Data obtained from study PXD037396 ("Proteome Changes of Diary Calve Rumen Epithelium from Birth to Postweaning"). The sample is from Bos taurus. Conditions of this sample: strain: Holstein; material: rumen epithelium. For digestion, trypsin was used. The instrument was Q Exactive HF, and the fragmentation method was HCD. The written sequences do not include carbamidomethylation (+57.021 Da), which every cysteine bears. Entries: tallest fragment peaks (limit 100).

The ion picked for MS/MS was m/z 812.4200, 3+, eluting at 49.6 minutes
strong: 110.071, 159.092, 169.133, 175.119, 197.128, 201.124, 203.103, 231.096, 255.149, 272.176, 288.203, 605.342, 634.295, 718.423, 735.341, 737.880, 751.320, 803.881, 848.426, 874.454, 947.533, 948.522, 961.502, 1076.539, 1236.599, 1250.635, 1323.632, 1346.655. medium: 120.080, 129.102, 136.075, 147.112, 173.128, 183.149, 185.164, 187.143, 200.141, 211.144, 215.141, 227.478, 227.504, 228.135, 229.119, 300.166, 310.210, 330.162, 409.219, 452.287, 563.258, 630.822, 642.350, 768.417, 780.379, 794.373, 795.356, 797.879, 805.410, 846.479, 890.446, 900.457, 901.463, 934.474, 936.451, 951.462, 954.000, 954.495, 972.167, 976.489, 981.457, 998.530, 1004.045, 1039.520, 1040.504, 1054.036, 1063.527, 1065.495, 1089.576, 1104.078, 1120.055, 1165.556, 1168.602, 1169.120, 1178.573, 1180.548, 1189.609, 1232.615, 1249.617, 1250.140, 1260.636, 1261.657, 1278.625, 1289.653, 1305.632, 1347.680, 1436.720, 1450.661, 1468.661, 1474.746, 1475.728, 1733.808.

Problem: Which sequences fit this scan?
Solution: PVIAAIHGGCIGGGVDLITACDIR
How sure: very high
Alternative assignments: none in contention

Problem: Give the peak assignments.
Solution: {"110.071": "immonium H", "169.133": "a2", "175.119": "y1", "197.128": "b2", "228.135": "internal IGG", "288.203": "y2", "310.210": "b3", "452.287": "b5", "563.258": "y4", "630.822": "b14(2+)", "634.295": "y5", "735.341": "y6", "737.880": "b16(2+)", "848.426": "y7", "961.502": "y8", "976.489": "b10", "1063.527": "y21(2+)", "1076.539": "y9", "1089.576": "b11", "1120.055": "y22(2+)", "1232.615": "y11", "1260.636": "b14", "1289.653": "y12", "1346.655": "y13", "1474.746": "b16", "1733.808": "y17"}

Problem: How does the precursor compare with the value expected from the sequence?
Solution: The theoretical m/z is 812.4226, which gives an error of -3.2 ppm.

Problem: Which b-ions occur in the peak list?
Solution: b2, b3, b5, b10, b11, b14 and b16.